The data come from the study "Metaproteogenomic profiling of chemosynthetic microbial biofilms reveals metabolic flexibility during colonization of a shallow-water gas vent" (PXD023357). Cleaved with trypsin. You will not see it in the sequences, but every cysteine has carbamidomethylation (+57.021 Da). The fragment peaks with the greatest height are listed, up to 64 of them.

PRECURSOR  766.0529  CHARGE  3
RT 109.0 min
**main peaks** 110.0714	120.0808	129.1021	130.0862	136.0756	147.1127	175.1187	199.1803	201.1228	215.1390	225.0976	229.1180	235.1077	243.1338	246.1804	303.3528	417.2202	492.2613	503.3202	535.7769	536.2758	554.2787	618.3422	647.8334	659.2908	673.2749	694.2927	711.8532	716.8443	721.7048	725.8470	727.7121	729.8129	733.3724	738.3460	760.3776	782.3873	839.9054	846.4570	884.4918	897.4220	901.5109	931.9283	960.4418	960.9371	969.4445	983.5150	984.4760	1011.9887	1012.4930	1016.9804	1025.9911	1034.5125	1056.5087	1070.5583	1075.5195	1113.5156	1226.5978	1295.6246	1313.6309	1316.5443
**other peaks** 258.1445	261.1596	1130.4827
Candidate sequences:
- DIQNIREDELSHLDDSGIVK - very high
Calculated monoisotopic mass: 2295.1343 Da | Bond coverage: 13 of 19 | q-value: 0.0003
Fragment ions: 147.1127 (y(1)), 969.4445 (b(17)^2+), 110.0714 (imm. H), 846.4570 (y(8)), 129.1021 (y(1)-18), 1313.6309 (b(11)), 246.1804 (y(2)), 201.1228 (a(2)), 1113.5156 (b(9)), 1025.9911 (b(18)^2+), 733.3724 (y(7)), 1034.5125 (y(18)^2+), 960.9371 (b(17)-17^2+), 492.2613 (y(9)^2+), 1226.5978 (b(10)), 760.3776 (p-17^3+), 725.8470 (b(12)^2+), 897.4220 (b(15)^2+), 215.1390 (int EL-28), 960.4418 (b(17)-18^2+), 243.1338 (int EL), 782.3873 (b(13)^2+), 984.4760 (b(8)), 1295.6246 (b(11)-18), 130.0862 (y(1)-17), 716.8443 (b(12)-18^2+), 839.9054 (b(14)^2+), 727.7121 (y(19)^3+), 983.5150 (y(9)), 618.3422 (y(6)), 503.3202 (y(5)), 647.8334 (y(12)-18^2+), 225.0976 (int SH), 1075.5195 (b(19)^2+), 229.1180 (b(2)), 536.2758 (y(10)^2+ iso1), 535.7769 (y(10)^2+), 1016.9804 (b(18)-18^2+), 931.9283 (b(16)-18^2+), 258.1445 (int SGI)